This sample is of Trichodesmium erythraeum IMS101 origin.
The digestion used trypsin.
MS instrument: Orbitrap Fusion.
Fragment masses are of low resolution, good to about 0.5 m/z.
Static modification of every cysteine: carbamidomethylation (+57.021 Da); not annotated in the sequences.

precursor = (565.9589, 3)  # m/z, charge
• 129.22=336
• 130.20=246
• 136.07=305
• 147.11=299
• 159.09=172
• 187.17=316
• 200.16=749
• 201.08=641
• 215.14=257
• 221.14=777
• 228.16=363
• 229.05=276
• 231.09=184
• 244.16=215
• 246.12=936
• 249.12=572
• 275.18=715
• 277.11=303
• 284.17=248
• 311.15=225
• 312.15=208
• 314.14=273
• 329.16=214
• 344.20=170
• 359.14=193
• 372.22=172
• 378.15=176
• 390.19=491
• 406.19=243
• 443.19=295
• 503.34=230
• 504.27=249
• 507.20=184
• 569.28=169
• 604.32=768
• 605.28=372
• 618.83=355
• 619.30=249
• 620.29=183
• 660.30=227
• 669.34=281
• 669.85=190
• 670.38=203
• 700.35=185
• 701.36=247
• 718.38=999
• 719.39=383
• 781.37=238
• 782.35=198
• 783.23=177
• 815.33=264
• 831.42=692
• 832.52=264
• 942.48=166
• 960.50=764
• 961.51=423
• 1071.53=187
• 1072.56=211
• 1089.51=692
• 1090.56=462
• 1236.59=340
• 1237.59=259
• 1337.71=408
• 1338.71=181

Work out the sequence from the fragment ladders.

The precursor has m/z 565.9589 and charge 3+, which gives a neutral mass of 1694.855 Da.

y series, read from the C-terminus, starting from water plus a proton (19.018):
y1 147.11: +128.09 = K/Q
y2 275.18: +128.07 = K/Q
y3 390.19: +115.01 = D
y4 503.34: +113.15 = L/I
y5 604.32: +100.98 = T
y6 718.38: +114.06 = N
y7 831.42: +113.04 = L/I
y8 960.50: +129.08 = E
y9 1089.51: +129.01 = E
y10 1236.59: +147.08 = F
y11 1337.71: +101.12 = T
The gap from the last y ion to the whole peptide (MH+) is 358.15, which corresponds to unidentified residues

Reading from the N-terminal end, the b series starts at a proton (1.007):
b2 246.12: +245.11 = a gap (could be M + N, in either order)
b3 359.14: +113.02 = L/I

Together the steps give [245.11 Da]LTFEELNTLD(K/Q)(K/Q), with each open stretch written as its mass. Any L could be I.

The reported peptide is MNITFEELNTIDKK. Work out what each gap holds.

Gap 245.11 -> MN (245.083)
Whole peptide: calculated 1694.855 Da, measured 1694.855.

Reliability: near certain, 99%
Peak assignments: y1 at 147.11, b2 at 246.12, y2 at 275.18, b3 at 359.14, y3-H2O at 372.22, y3 at 390.19, b4-NH3 at 443.19, y4 at 503.34, y5 at 604.32, y5 isotope at 605.28, y10^2+ at 618.83, y11-H2O^2+ at 660.30, y11^2+ at 669.34, y6-H2O at 700.35, y6-NH3 at 701.36, y6 at 718.38, y6 isotope at 719.39, y7 at 831.42, y7 isotope at 832.52, y8-H2O at 942.48, y8 at 960.50, y8 isotope at 961.51, y9-H2O at 1071.53, y9-NH3 at 1072.56, y9 at 1089.51, y9 isotope at 1090.56, y10 at 1236.59, y10 isotope at 1237.59, y11 at 1337.71, y11 isotope at 1338.71